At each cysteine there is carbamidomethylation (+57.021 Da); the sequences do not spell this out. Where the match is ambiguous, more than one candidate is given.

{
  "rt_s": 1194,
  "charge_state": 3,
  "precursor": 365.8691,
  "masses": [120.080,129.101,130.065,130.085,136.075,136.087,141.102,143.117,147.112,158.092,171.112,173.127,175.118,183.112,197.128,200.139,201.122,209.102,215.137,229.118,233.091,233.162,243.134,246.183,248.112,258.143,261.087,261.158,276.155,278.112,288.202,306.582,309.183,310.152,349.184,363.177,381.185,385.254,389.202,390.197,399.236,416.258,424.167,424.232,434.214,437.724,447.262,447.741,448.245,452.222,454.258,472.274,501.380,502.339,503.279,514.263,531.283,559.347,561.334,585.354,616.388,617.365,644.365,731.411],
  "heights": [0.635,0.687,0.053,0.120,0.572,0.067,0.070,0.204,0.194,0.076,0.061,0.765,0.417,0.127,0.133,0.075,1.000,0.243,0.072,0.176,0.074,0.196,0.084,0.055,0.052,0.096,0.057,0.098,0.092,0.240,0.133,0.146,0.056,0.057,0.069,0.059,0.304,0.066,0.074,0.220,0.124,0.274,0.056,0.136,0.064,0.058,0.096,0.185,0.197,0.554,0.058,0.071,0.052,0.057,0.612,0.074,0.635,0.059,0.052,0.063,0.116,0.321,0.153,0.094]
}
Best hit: HATAALDQLR
Probability: 0.99
Molecular formula: C46H78N16O15 | Mass error: +2.0 ppm | Bonds covered: 8 of 9 | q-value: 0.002 | From protein: Germinal center kinase 1 (gck-1, H2L099) | Location: 597-606 | Measured neutral mass: 1094.585 Da | Residues whose order the peaks leave open: H1-A2
Fragment annotation: 158.092 = y1-NH3; 175.118 = y1; 209.102 = b2; 288.202 = y2; 310.152 = b3; 363.177 = b4-H2O; 381.185 = b4; 399.236 = y3-NH3; 416.258 = y3; 434.214 = b5-H2O; 452.222 = b5; 514.263 = y4-NH3; 531.283 = y4; 644.365 = y5

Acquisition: The sample was taken from Caenorhabditis elegans. The sample: material: embryos; treatment: heat stress (26 °C); extract: GFP-Trap immunoprecipitation. The enzyme used for digestion was trypsin. Acquisition: HCD on Orbitrap Exploris 480.